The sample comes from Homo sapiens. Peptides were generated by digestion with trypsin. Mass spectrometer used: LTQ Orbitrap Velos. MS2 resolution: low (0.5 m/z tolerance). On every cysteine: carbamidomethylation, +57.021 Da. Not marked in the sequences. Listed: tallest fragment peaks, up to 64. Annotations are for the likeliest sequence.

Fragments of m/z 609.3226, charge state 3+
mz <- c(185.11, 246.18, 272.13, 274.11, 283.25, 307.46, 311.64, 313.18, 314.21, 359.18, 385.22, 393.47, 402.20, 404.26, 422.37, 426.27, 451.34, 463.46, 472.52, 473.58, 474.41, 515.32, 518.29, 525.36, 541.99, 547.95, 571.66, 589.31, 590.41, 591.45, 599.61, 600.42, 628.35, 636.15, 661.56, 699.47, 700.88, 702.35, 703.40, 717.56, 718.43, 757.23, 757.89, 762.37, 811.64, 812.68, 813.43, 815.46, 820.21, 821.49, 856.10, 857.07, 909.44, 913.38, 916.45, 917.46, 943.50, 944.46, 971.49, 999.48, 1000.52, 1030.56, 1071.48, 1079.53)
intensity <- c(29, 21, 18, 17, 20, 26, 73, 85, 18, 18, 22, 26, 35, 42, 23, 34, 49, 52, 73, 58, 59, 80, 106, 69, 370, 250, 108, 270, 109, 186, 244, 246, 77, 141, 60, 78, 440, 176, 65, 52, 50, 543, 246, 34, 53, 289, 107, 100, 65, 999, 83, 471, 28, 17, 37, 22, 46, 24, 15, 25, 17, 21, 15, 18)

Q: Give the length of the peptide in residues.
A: A total of 15 residues.

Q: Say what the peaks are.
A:
| m/z | ion |
|---|---|
| 451.34 | y7(2+) |
| 636.15 | y10(2+) |
| 700.88 | y11(2+) |
| 757.23 | y12(2+) |
| 821.49 | y13(2+) |
| 547.95 | y13(3+) |
| 857.07 | y14(2+) |
| 185.11 | b2 |
| 313.18 | b3 |
| 426.27 | b4 |
| 463.46 | b8(2+) |
| 525.36 | y4-18 |
| 571.66 | y9(2+) or y14(3+) |
| 812.68 | y13-18(2+) or b7 |

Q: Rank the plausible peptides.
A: IAQLEEQLDNETK[Label:2H(4)]ER[Label:13C(6)]
Posterior probability: 0.99